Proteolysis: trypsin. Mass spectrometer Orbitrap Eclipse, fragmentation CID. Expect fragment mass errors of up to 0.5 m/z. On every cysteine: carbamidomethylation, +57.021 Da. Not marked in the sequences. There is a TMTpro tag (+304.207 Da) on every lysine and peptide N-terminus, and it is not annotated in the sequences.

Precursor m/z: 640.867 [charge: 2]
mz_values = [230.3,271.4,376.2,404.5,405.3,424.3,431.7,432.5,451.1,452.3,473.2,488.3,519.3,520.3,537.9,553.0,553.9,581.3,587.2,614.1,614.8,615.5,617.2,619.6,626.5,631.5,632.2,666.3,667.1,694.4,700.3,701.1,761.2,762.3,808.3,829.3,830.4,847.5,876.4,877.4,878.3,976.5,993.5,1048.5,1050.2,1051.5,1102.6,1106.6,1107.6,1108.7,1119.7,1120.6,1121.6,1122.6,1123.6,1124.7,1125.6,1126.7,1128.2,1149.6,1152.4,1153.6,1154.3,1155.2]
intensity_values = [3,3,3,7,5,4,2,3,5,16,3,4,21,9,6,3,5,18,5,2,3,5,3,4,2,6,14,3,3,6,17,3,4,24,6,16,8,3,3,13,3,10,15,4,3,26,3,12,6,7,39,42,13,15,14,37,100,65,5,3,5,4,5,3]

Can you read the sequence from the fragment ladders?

The precursor m/z of 640.867 at charge 2+ translates to a neutral mass of 1279.719 Da.

y fragments, read from the C-terminus, starting with one water and one proton (19.018):
y? 473.2: +454.2 = unidentified residues
y? 587.2: +114.0 = N
y? 700.3: +113.1 = L/I
y? 829.3: +129.0 = E
Last y ion to whole peptide (MH+): 451.4 = F with the terminal +304.21

b series (read from the N-terminus; start 1.007, a proton):
b1 452.3: +451.3 = F with the terminal +304.21
b2 581.3: +129.0 = E
b3 694.4: +113.1 = L/I
b4 808.3: +113.9 = N
b6 993.5: +185.2 = possibly A + N, or G + Q (order not shown)
b7 1106.6: +113.1 = L/I
Subtract the last b ion from the whole peptide (MH+, less water): 156.1 = R

These steps get as far as FELN[gap 185.2]LR, leaving the gaps open. L stands for leucine or isoleucine, which have the same mass.

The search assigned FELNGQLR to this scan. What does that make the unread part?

GQ weighs 185.080, for the gap of 185.2.
Total: 1279.721 Da calculated, 1279.719 Da from the precursor.

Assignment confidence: 0.99
Ions assigned: b1+ (452.3), y4+ (473.2), b2+ (581.3), y5+ (587.2), b3+ (694.4), y6+ (700.3), y6+ 13C (701.1), b4+ (808.3), y7+ (829.3), y7+ 13C (830.4), b5-H2O+ (847.5), b6-NH3+ (976.5), b6+ (993.5), b7+ (1106.6), b7+ 13C (1107.6)